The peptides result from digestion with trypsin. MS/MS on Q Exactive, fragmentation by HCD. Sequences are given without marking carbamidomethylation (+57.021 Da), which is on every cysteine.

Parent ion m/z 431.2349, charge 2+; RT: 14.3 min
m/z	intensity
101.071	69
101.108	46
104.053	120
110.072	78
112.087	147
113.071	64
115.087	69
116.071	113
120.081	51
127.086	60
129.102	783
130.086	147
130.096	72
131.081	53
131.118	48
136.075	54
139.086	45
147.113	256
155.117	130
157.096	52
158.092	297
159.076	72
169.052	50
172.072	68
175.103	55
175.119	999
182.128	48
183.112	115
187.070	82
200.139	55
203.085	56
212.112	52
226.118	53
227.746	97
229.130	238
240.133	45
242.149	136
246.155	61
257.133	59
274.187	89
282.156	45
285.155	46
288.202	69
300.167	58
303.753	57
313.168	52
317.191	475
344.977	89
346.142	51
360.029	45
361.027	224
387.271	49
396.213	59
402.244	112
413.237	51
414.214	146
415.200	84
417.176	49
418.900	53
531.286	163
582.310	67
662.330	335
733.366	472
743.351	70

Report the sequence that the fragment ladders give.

The precursor has m/z 431.2349 and charge 2+, which gives a neutral mass of 860.455 Da.

y ladder (C-terminus first), start = water + proton (19.018):
y1 175.119: +156.101 = R
y2 246.155: +71.036 = A
y3 317.191: +71.036 = A
y5 531.286: +214.095 = a gap (could be D + V, in either order)
y6 662.330: +131.044 = M
y7 733.366: +71.036 = A
MH+ - last y ion: 128.10 = K

That gives KAM[214.095]AAR; these steps do not settle the rest.

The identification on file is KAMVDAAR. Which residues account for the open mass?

The gap of 214.095 is VD, calculated 214.095.
Calculated mass 860.454 Da; observed 860.455 Da.

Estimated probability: 0.99
Assigned peaks: {"175.119": "y1", "246.155": "y2", "317.191": "y3", "531.286": "y5", "662.330": "y6", "733.366": "y7", "200.139": "b2", "158.092": "y1-NH3", "229.130": "y2-NH3", "300.167": "y3-NH3", "182.128": "b2-H2O", "183.112": "b2-NH3", "313.168": "b3-H2O", "101.108": "a1", "159.076": "internal-DA-CO", "187.070": "internal-DA", "203.085": "internal-AM", "346.142": "internal-MVD", "417.176": "internal-AMVD", "104.053": "imm(M)", "112.087": "imm(R-NH3)"}